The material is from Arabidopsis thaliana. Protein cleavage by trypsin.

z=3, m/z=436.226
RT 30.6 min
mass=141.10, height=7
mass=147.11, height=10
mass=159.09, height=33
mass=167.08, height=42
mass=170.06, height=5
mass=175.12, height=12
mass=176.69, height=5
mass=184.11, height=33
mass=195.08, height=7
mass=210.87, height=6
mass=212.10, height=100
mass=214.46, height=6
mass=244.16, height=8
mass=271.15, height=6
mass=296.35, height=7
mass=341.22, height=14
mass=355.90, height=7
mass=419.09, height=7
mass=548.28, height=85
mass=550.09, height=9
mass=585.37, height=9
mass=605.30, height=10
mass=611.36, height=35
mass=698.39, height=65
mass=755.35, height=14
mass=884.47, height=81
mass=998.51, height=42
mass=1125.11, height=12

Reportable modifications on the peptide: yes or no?
No modifications to list.

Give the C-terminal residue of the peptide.
Lysine [K].

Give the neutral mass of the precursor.
Neutral mass: 1305.656 Da; formula: (m/z − 1.00728) × 3.

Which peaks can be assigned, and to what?
y1 = 147.11, y2 = 244.16, y3 = 341.22, y5 = 611.36, y6 = 698.39, y7 = 884.47, y8 = 998.51, y9^2 = 548.28, y10^2 = 605.30, b2 = 212.10, b2-17 = 195.08, a2 = 184.11, immonium W = 159.09

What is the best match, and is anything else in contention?
1. PNPNWSNRPPK (99%)

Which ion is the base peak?
m/z 212.10 is assigned as b2, that is, the first 2 residues (PN), charge 1+.

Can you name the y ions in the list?
y1, y2, y3, y5, y6, y7, y8, y9 and y10.